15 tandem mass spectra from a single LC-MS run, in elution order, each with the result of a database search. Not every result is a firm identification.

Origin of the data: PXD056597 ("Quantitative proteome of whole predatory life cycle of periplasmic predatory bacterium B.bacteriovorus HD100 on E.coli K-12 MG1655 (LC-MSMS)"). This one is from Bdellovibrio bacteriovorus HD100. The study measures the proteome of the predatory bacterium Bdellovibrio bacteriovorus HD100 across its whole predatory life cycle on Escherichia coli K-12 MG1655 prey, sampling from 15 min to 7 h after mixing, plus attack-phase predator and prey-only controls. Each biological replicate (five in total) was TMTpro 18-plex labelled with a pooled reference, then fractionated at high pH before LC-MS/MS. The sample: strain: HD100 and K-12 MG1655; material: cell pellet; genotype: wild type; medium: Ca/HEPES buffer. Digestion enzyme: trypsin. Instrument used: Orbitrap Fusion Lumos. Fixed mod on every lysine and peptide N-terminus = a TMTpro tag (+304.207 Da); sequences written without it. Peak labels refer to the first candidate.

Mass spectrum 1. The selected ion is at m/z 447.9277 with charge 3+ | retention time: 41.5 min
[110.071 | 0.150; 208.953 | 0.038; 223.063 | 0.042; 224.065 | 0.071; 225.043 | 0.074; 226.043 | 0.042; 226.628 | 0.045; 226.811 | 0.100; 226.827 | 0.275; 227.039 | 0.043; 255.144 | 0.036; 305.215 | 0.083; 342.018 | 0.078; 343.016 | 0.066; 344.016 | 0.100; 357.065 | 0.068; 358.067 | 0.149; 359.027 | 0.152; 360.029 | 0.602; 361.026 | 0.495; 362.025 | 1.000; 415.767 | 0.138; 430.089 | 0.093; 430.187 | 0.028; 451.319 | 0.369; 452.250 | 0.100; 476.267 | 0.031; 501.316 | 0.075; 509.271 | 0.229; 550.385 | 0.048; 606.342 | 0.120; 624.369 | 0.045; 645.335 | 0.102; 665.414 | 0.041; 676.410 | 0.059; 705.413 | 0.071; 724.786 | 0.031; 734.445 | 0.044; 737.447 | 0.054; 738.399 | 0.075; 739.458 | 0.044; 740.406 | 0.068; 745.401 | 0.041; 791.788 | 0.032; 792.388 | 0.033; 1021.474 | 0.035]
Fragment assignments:
451.319 → y1 +K
550.385 → y2 +V
665.414 → y3 +D
452.250 → b1 +M[+15.9949]
509.271 → b2 +G
792.388 → b5 +PAD
305.215 → whole tag
Best hit: M[+15.9949]GPADVK
ID confidence: 0.85
Alternatives: GM[+15.9949]PADVK 0.05
Different peptides fit this precursor.

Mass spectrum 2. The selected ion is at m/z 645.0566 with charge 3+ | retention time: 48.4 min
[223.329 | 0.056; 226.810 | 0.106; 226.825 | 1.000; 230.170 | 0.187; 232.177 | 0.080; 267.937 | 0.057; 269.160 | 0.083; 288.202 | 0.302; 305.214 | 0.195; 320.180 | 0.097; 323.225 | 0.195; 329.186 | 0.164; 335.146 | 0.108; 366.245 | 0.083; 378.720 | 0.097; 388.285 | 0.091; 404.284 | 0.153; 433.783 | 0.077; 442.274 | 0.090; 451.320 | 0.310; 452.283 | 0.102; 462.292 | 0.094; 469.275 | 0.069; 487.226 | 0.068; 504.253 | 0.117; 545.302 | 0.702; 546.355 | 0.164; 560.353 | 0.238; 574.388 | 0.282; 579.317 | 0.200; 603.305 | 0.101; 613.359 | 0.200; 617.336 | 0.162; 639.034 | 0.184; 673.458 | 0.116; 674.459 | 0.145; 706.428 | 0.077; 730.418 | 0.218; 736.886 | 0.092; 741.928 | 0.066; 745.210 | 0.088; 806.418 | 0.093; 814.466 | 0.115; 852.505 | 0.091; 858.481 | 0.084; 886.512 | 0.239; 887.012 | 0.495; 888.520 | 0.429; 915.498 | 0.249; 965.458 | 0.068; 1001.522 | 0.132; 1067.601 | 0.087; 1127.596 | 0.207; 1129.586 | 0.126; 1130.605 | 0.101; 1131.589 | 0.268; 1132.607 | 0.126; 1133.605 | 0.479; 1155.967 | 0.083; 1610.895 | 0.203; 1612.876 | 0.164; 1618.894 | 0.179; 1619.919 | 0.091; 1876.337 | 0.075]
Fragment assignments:
451.320 → y1 +K
814.466 → y4 +YAE
1067.601 → y7 +GPV
433.783 → b2^2 +KE
462.292 → b3^2 +G
560.353 → b5^2 +PV
741.928 → b8^2 +YAE
305.214 → whole tag
Best hit: KEGPVYAEK
ID confidence: 0.90

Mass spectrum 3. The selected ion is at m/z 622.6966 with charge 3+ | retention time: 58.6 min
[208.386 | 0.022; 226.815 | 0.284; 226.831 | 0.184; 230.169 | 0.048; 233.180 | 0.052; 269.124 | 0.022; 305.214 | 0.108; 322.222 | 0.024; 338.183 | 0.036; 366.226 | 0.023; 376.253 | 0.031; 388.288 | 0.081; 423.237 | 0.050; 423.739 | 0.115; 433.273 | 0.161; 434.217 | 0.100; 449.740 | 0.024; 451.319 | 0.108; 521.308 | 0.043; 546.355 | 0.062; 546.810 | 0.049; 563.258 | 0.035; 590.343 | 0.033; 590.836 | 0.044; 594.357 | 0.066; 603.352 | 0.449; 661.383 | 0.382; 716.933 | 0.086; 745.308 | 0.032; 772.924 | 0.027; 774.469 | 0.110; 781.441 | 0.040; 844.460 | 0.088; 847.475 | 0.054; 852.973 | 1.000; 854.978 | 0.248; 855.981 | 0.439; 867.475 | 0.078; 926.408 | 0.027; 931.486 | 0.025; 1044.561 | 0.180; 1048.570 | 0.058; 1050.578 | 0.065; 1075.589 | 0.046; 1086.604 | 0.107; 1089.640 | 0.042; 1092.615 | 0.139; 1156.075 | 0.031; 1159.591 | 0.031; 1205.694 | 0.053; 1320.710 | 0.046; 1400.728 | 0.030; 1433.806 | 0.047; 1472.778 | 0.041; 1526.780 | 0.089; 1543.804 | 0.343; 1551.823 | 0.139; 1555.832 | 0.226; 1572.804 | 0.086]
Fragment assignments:
434.217 → y3 +MQR
563.258 → y4 +E
1092.615 → y6 +PK
546.810 → y6^2
1205.694 → y7 +L
603.352 → y7^2
1320.710 → y8 +D
1433.806 → y9 +I
433.273 → b1 +Q
546.355 → b2 +I
661.383 → b3 +D
774.469 → b4 +L
716.933 → b7^2 +PKE
1075.589 → y6-NH3
305.214 → whole tag
Best hit: QIDLPKEMQR
ID confidence: 0.99

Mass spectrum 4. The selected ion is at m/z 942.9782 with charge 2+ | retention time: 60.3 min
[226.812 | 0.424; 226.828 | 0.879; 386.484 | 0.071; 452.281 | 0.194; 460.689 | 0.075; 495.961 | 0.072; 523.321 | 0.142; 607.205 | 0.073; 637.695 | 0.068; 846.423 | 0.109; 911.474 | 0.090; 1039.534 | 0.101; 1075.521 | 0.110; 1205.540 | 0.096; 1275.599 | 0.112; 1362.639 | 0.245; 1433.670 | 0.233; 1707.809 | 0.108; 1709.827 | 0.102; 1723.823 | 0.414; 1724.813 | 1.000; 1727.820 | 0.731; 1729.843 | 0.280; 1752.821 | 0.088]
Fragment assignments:
846.423 → y7
1075.521 → y9 +TQ
1275.599 → y11 +AE
1362.639 → y12 +S
1433.670 → y13 +A
452.281 → b1 +F
523.321 → b2 +A
911.474 → b6
1039.534 → b7 +Q
Best hit: FASAETQWASQQAR
ID confidence: 0.90

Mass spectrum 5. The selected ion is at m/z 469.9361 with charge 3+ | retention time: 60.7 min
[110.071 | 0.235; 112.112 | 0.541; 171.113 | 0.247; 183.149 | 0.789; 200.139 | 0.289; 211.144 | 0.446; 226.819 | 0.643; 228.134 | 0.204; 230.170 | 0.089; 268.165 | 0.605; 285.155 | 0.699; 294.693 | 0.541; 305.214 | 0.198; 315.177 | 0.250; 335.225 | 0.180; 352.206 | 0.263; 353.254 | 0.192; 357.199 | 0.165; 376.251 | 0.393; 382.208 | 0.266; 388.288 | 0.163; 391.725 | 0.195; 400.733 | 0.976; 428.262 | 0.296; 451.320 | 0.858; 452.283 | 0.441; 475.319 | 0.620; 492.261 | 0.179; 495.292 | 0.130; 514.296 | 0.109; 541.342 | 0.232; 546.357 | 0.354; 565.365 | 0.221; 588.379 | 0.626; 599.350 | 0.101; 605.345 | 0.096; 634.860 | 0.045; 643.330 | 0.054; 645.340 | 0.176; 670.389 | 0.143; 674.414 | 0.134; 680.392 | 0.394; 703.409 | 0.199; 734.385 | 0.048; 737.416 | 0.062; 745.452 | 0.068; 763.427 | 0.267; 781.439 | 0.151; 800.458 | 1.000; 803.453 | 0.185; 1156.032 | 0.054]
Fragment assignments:
492.261 → y4
605.345 → y5 +L
734.385 → y6 +E
376.251 → b1 +A
475.319 → b2 +V
546.357 → b3 +A
674.414 → b4 +Q
803.453 → b5 +E
315.177 → y3-CH4SO
428.262 → y4-CH4SO
541.342 → y5-CH4SO
670.389 → y6-CH4SO
305.214 → whole tag
Best hit: AVAQELIGM[+15.9949]R
ID confidence: 0.90

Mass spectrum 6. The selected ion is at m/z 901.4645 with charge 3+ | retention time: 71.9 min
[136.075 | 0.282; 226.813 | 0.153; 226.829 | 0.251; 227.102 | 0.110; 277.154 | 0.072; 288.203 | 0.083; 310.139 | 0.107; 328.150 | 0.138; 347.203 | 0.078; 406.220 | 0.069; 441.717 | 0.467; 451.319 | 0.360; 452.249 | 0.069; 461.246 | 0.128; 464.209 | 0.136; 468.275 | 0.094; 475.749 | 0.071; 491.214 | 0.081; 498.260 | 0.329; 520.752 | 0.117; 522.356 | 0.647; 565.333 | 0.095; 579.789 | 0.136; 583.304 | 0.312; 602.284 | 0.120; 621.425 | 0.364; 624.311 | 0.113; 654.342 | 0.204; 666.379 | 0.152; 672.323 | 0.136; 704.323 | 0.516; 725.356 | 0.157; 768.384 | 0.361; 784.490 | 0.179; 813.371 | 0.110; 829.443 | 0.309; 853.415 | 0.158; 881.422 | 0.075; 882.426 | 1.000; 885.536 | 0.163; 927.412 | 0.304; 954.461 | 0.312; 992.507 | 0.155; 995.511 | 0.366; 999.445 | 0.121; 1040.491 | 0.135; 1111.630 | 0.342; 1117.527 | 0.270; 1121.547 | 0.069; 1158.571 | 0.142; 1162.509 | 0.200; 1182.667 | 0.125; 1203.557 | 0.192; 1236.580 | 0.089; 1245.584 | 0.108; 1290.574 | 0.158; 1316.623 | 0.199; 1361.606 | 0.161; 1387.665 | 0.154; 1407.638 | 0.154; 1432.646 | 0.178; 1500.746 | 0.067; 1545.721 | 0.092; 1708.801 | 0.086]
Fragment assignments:
451.319 → y1 +K
522.356 → y2 +A
621.425 → y3 +V
784.490 → y4 +Y
885.536 → y5 +T
1111.630 → y7 +PE
1182.667 → y8 +A
452.249 → b1 +M[+15.9949]
565.333 → b2 +I
666.379 → b3 +T
829.443 → b4 +Y
992.507 → b5 +Y
1121.547 → b6 +E
1236.580 → b7 +D
1407.638 → b9 +NG
310.139 → int(PET-H2O)
328.150 → int(PET)
491.214 → int(PETY)
136.075 → imm(Y)
Best hit: M[+15.9949]ITYYEDNGIAPETYVAK
ID confidence: 0.99

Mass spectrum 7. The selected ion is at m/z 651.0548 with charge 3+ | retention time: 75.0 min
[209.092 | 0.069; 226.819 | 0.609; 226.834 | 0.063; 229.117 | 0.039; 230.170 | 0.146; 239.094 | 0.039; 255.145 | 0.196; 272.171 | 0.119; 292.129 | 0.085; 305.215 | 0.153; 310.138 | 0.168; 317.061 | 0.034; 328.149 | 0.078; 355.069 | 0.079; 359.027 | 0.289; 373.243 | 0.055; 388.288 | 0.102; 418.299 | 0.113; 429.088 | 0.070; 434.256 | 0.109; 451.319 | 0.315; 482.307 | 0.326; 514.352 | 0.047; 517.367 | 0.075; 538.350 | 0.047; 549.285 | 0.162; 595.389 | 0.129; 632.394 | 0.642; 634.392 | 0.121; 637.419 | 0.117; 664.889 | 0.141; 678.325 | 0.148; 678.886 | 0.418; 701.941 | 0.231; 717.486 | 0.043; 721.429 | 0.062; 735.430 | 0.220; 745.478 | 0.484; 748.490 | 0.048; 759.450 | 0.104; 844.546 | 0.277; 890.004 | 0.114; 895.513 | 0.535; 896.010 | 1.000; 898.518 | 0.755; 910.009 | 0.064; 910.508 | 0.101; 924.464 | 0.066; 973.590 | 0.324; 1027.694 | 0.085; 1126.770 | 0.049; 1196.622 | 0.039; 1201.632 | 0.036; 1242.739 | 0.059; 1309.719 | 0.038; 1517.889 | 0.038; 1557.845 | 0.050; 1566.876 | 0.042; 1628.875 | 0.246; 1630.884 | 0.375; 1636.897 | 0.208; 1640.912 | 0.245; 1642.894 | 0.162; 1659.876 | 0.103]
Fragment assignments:
272.171 → y2 +PR
482.307 → y4 +PL
595.389 → y5 +I
1027.694 → y6 +K
514.352 → y6^2
1126.770 → y7 +V
637.419 → y8^2 +F
701.941 → y9^2 +E
1517.889 → y10 +D
759.450 → y10^2
434.256 → b1 +E
549.285 → b2 +D
678.325 → b3 +E
924.464 → b5 +FV
678.886 → b6^2 +K
735.430 → b7^2 +I
255.145 → y2-NH3
305.215 → whole tag
Best hit: EDEFVKIPLPR
ID confidence: 0.99

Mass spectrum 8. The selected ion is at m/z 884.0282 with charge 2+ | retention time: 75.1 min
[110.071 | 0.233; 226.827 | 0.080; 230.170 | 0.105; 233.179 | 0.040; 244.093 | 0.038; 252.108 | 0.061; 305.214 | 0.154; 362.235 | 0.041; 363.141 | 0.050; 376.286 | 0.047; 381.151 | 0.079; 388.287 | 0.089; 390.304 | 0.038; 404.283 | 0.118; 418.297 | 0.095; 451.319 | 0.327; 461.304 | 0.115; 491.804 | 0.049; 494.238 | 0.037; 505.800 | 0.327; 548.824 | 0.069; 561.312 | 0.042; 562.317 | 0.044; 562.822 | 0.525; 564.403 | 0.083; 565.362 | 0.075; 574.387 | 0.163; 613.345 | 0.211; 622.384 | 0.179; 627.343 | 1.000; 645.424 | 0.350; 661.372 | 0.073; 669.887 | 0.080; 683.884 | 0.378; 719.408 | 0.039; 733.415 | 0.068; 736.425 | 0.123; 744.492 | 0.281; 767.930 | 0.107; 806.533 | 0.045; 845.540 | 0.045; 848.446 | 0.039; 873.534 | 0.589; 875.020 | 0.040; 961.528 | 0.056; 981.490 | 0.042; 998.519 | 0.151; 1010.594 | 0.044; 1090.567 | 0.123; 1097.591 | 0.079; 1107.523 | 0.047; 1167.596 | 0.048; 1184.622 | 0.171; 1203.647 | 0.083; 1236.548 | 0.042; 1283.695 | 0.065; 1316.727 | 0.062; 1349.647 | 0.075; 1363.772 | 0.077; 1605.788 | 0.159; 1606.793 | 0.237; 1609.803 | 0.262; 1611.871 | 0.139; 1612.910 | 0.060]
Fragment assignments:
451.319 → y1 +K
564.403 → y2 +L
806.533 → y4 +EL
1363.772 → y10
404.283 → b1 +V
461.304 → b2 +G
848.446 → b6
961.528 → b7 +L
1090.567 → b8 +E
1203.647 → b9 +L
1316.727 → b10 +L
376.286 → a1
875.020 → parent-H2O^2
305.214 → whole tag
Best hit: VGSENGLELLK
ID confidence: 0.90
Probably co-isolated: GVLAVEHNELVSVDFNGNK (3+, m/z 883.82): y2 565.362, b3 574.387, y3 622.384, b4 645.424, y4 736.425, b5 744.492, b6 873.534, y6 998.519, b7 1010.594, y7 1097.591, y8 1184.622, y9 1283.695

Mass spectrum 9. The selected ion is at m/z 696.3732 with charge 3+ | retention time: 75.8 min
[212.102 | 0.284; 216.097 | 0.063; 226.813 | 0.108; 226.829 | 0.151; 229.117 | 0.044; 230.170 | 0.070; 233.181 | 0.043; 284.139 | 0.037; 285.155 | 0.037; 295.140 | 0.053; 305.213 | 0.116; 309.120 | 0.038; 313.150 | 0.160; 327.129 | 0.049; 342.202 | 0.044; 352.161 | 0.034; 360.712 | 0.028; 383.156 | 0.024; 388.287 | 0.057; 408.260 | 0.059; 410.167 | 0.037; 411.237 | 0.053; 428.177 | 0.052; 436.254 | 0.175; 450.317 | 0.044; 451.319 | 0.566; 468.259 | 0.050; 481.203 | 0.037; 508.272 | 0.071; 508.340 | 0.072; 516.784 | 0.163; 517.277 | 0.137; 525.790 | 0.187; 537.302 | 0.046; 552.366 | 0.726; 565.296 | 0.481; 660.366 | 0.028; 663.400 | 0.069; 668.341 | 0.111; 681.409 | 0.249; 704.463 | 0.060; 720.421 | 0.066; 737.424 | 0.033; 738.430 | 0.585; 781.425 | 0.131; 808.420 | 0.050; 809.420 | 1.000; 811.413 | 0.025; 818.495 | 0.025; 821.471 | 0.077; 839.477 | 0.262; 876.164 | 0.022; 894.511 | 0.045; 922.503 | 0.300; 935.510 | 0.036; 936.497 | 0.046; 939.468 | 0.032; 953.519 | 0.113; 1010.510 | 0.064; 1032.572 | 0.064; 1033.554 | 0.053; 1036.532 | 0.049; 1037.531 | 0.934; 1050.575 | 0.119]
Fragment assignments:
451.319 → y1 +K
552.366 → y2 +T
681.409 → y3 +E
738.430 → y4 +G
839.477 → y5 +T
953.519 → y6 +N
1050.575 → y7 +P
525.790 → y7^2
508.272 → y11^3
436.254 → b1 +M
565.296 → b2 +E
809.420 → b4 +ML
922.503 → b5 +I
1037.531 → b6 +D
663.400 → y3-H2O
720.421 → y4-H2O
360.712 → y4-H2O^2
821.471 → y5-H2O
411.237 → y5-H2O^2
935.510 → y6-H2O
936.497 → y6-NH3
468.259 → y6-H2O^2
1032.572 → y7-H2O
1033.554 → y7-NH3
516.784 → y7-H2O^2
517.277 → y7-NH3^2
408.260 → a1
537.302 → a2
668.341 → a3
781.425 → a4
894.511 → a5
212.102 → int(PN)
216.097 → int(NT)
229.117 → int(ID)
295.140 → int(PNT-H2O)
313.150 → int(PNT)
327.129 → int(DPN)
342.202 → int(LID)
428.177 → int(DPNT)
305.213 → whole tag
Best hit: MEMLIDPNTGETK
ID confidence: 0.99

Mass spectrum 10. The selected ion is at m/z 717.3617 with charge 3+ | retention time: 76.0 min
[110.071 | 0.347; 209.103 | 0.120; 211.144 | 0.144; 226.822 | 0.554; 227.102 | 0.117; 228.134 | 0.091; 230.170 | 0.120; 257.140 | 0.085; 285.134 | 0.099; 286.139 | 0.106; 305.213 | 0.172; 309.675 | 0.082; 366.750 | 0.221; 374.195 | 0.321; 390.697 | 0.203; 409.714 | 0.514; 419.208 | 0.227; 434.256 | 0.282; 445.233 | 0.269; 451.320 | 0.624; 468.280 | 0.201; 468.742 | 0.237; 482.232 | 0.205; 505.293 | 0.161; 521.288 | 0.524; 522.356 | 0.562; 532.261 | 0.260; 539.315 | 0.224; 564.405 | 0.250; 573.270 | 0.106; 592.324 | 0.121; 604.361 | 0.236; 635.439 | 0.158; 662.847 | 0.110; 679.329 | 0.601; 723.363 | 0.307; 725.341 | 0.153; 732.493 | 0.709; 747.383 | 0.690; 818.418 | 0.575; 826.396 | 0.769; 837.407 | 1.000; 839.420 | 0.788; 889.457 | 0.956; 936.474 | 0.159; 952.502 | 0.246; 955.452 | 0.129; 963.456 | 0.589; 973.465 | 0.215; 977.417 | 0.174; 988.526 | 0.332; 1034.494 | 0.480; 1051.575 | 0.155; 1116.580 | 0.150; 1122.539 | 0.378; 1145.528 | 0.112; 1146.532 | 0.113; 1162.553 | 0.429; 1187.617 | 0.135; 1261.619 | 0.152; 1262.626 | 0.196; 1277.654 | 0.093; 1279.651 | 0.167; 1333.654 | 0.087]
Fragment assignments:
532.261 → y4
679.329 → y5 +F
826.396 → y6 +F
963.456 → y7 +H
482.232 → y7^2
1034.494 → y8 +A
1162.553 → y9 +Q
1261.619 → y10 +V
434.256 → b1 +E
521.288 → b2 +S
747.383 → b4 +PE
818.418 → b5 +A
889.457 → b6 +A
988.526 → b7 +V
1116.580 → b8 +Q
1187.617 → b9 +A
662.847 → b10^2 +H
1145.528 → y9-NH3
573.270 → y9-NH3^2
209.103 → int(AH)
227.102 → int(PE)
228.134 → int(VQ)
257.140 → int(HF-CO)
285.134 → int(HF)
110.071 → imm(H)
305.213 → whole tag
1146.532 → y9-NH3 M+1
1262.626 → y10 M+1
Best hit: ESPEAAVQAHFFGNWR
ID confidence: 0.99

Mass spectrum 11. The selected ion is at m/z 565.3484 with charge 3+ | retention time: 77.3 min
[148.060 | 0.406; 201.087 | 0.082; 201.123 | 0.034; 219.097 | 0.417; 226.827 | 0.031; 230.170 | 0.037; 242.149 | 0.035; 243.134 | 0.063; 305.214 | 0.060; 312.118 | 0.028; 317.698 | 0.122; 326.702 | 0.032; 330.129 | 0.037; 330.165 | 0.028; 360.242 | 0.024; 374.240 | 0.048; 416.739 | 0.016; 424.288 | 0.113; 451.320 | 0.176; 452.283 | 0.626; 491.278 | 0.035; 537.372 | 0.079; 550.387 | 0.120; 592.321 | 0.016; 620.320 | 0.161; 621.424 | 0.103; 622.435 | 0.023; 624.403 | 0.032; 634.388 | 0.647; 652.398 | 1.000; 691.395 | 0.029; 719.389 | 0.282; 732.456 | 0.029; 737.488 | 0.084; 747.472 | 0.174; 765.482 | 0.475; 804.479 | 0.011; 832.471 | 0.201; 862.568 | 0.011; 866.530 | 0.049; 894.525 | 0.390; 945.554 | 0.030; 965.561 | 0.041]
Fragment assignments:
451.320 → y1 +K
550.387 → y2 +V
621.424 → y3 +A
862.568 → y5 +LQ
491.278 → b2 +AD
620.320 → b3 +E
719.389 → b4 +V
832.471 → b5 +L
945.554 → b6 +L
732.456 → y4-NH3
592.321 → a3
691.395 → a4
804.479 → a5
305.214 → whole tag
Best hit: ADEVLLQAVK
ID confidence: 0.99

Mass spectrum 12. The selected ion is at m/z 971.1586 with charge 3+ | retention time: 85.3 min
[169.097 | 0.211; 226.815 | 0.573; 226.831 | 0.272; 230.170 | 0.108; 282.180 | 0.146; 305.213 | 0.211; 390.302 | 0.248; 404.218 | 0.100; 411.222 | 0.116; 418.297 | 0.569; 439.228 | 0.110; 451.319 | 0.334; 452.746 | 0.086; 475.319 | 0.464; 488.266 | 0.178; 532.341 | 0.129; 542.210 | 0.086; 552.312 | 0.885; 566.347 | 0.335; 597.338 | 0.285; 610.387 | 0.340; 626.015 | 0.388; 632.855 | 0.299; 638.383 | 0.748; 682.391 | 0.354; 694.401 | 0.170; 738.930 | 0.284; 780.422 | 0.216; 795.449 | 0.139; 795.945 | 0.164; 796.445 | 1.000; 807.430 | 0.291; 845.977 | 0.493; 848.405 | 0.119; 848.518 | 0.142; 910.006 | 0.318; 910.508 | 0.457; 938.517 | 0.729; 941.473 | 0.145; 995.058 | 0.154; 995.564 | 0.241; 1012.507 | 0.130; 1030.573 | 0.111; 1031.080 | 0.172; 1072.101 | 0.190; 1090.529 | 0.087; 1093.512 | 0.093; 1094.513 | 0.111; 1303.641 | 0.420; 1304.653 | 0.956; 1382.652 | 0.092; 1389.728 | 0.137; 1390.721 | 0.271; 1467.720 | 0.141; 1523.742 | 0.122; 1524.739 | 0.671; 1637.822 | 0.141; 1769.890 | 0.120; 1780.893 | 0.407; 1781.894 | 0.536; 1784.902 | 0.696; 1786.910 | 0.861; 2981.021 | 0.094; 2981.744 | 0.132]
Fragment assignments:
848.405 → y6
1090.529 → y8 +EI
532.341 → b2 +QV
807.430 → b4 +M[+15.9949]Q
305.213 → whole tag
Best hit: QVM[+15.9949]QPAIELAESGFEIYPEFHR
ID confidence: 0.60

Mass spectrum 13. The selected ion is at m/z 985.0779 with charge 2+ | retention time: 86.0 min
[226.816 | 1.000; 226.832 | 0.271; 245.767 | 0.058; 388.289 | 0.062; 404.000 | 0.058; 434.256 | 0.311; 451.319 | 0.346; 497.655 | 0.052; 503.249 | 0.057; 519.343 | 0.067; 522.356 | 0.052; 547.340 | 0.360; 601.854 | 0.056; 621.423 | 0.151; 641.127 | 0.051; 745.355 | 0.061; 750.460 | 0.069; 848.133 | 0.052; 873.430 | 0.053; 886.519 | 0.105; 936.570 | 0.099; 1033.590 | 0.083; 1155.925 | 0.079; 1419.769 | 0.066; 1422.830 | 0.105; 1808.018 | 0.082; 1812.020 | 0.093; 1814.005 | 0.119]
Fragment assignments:
451.319 → y1 +K
621.423 → y3 +AV
750.460 → y4 +E
936.570 → y6 +SV
1422.830 → y10
434.256 → b1 +E
547.340 → b2 +L
886.519 → b5 +PLE
1033.590 → b6 +F
1419.769 → b10
519.343 → a2
Best hit: ELPLEFSVEAVK
ID confidence: 0.99

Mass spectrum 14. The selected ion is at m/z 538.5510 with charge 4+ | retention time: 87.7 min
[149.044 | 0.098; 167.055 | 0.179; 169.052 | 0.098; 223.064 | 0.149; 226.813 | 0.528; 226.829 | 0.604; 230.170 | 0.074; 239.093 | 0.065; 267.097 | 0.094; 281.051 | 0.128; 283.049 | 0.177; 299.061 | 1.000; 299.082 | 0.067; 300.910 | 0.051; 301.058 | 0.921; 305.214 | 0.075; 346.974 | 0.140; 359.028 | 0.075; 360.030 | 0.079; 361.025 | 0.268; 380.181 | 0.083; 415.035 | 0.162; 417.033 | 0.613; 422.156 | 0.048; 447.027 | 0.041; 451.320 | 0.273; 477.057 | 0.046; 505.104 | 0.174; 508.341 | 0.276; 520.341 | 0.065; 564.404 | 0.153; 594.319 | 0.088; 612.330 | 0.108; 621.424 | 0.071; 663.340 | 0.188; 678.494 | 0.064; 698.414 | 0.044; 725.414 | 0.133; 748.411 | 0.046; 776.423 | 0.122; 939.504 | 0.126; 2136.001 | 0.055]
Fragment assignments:
451.320 → y1 +K
508.341 → y2 +G
621.424 → y3 +I
612.330 → b3 +YGS
725.414 → b4 +L
939.504 → b6 +VD
594.319 → b3-H2O
305.214 → whole tag
Best hit: YGSLVDVYEEAIGK
ID confidence: 0.90

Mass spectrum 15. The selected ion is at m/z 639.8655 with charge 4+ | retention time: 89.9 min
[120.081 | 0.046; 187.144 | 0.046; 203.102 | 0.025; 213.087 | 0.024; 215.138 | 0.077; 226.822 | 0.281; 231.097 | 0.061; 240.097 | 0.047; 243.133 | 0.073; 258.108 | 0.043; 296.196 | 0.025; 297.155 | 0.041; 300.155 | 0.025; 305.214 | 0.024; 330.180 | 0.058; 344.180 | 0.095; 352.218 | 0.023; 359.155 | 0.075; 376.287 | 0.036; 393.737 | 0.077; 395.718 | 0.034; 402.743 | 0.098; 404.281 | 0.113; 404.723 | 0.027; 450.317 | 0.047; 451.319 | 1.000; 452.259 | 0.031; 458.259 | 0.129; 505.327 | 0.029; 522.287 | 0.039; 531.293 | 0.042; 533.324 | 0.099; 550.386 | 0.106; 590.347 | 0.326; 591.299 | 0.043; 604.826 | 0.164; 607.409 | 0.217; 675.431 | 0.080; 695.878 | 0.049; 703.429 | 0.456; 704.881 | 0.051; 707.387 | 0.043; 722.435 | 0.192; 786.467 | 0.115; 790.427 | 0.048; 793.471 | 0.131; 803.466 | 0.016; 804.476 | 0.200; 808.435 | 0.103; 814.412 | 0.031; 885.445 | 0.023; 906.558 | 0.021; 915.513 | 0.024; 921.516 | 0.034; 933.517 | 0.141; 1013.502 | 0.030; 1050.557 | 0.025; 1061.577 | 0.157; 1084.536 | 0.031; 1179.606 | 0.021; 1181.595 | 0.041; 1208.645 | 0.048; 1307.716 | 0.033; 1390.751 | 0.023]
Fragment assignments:
451.319 → y1 +K
550.386 → y2 +V
607.409 → y3 +G
722.435 → y4 +D
793.471 → y5 +A
906.558 → y6 +I
404.281 → b1 +V
533.324 → b2 +E
590.347 → b3 +G
703.429 → b4 +I
804.476 → b5 +T
933.517 → b6 +E
1061.577 → b7 +Q
1208.645 → b8 +F
1307.716 → b9 +V
803.466 → y12-H2O^2
786.467 → b5-H2O
915.513 → b6-H2O
1390.751 → b10-H2O
376.287 → a1
505.327 → a2
675.431 → a4
187.144 → int(IT-CO)
203.102 → int(TE-CO)
213.087 → int(TE-H2O)
215.138 → int(IT)
231.097 → int(TE)
240.097 → int(EQ-H2O)
243.133 → int(LE)
258.108 → int(EQ)
300.155 → int(EGI)
344.180 → int(ITE)
359.155 → int(TEQ)
120.081 → imm(F)
305.214 → whole tag
Best hit: VEGITEQFVTLEIADGVK
ID confidence: 0.99